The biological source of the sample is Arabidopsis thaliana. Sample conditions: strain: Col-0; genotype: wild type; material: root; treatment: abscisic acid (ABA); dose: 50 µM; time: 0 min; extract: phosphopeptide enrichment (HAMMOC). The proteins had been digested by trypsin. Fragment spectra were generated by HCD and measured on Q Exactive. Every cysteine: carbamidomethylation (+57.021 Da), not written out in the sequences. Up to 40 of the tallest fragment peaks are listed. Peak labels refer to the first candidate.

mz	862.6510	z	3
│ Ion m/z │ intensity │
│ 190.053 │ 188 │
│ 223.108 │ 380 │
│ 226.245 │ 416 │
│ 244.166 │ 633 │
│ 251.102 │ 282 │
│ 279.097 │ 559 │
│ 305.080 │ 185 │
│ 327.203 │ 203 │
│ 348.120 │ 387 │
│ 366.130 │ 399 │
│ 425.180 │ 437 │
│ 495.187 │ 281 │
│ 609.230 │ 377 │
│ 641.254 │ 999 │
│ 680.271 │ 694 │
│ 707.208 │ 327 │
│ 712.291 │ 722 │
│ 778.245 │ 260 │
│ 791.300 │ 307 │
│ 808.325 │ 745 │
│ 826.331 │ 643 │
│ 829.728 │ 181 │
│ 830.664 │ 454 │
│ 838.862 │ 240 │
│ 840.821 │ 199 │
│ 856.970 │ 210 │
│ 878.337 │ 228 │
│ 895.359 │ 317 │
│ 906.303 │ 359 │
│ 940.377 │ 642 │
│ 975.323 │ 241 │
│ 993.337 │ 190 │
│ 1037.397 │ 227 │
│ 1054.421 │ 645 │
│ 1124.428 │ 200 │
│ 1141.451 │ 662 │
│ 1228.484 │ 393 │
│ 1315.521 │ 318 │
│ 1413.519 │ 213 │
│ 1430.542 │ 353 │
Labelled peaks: {"244.166": "y2", "425.180": "y3", "641.254": "y5", "712.291": "y6", "826.331": "y7", "940.377": "y8", "1054.421": "y9", "1141.451": "y10", "1228.484": "y11", "1315.521": "y12", "1430.542": "y13", "840.821": "y15^2+", "279.097": "b2", "707.208": "b5", "778.245": "b6", "906.303": "b7", "993.337": "b8", "327.203": "y3-H3PO4", "1037.397": "y9-NH3", "1124.428": "y10-NH3", "1413.519": "y13-NH3", "348.120": "b3-H3PO4", "495.187": "b4-H3PO4", "609.230": "b5-H3PO4", "680.271": "b6-H3PO4", "808.325": "b7-H3PO4", "895.359": "b8-H3PO4", "975.323": "b8-H2O", "251.102": "a2", "856.970": "parent-NH3^3+", "366.130": "internal SYD"}
Call: YDS[Phospho]FNAQSYDSSSNNNASET[Phospho]PK
Certainty: 99%
Next best: none in contention
Molecular formula: C100H146N28O49P2
Cleavages seen: 16 of 21
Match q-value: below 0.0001